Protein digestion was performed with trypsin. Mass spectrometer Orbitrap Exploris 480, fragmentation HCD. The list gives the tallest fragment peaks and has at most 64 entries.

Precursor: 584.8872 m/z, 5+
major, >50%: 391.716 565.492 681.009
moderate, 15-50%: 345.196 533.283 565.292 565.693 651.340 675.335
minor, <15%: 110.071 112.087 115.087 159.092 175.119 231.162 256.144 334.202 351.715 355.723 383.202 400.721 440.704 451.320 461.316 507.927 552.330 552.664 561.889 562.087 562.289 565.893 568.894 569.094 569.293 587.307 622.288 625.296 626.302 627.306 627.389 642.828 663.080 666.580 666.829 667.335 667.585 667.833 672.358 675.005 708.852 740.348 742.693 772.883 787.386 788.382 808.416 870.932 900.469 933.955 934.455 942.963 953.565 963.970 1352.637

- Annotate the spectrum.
  - 175.119: y1 +R
- 533.283: y4 +PFN
- 345.196: y5++ +R
- 587.307: y9++
- 651.340: y10++ +Q
- 708.852: y11++ +D
- 772.883: y12++ +Q
- 681.009: y16+++
- 461.316: b1 +(tmtpro)-R
- 231.162: b1++
- 440.704: b4++ +HS(ph)D
- 672.358: y5-NH3
- 787.386: y6-NH3
- 900.469: y7-NH3
- 642.828: y10-NH3++
- 870.932: y14-NH3++
- 963.970: y15-NH3++
- 334.202: b3-H3PO4++
- 391.716: b4-H3PO4++
- 565.292: precursor-H3PO4^5
- 740.348: internal PWGRQD
- 110.071: H immonium
- 112.087: R-NH3 immonium
- 159.092: W immonium
- 565.492: precursor-H3PO4^5 iso1
- 565.693: precursor-H3PO4^5 iso2
- 565.893: precursor-H3PO4^5 iso3

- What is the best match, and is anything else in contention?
  (tmtpro)-RHS(ph)DPWGRQDQQQLDRPFNR
Reliability: 99%